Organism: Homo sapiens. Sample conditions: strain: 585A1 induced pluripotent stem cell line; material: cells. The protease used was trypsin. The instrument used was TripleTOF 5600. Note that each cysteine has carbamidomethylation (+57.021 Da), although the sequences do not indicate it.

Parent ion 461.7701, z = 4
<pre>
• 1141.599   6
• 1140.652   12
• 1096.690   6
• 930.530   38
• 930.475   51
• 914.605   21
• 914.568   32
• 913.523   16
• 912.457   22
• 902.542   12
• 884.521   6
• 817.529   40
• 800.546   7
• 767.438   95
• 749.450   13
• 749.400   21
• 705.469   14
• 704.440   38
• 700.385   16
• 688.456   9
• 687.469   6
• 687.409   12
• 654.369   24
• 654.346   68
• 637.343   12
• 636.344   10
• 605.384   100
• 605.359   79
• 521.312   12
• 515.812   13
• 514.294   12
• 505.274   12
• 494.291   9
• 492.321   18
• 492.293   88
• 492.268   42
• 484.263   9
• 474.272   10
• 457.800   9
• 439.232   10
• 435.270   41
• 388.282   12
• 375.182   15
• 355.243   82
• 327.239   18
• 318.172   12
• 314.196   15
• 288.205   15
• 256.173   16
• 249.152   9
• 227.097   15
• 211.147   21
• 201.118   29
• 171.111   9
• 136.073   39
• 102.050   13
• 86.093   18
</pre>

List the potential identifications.
RVVPSDLYPLVLGFLR
Match probability: 99%

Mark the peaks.
136.07: Imm-Y
171.11: int LG
256.17: b2
288.21: y2
355.24: b3
435.27: y3
457.80: y8^2
492.29: y4
505.27: b9-18^2
521.31: b5-18
605.38: y5
636.34: b6-18
637.34: b6-17
654.35: b6
687.41: y6-17
704.44: y6
767.44: b7
817.53: y7
914.57: y8
1140.65: b10

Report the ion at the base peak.
Identity of m/z 605.384: y5 - the last 5 residues (LGFLR), charge 1+.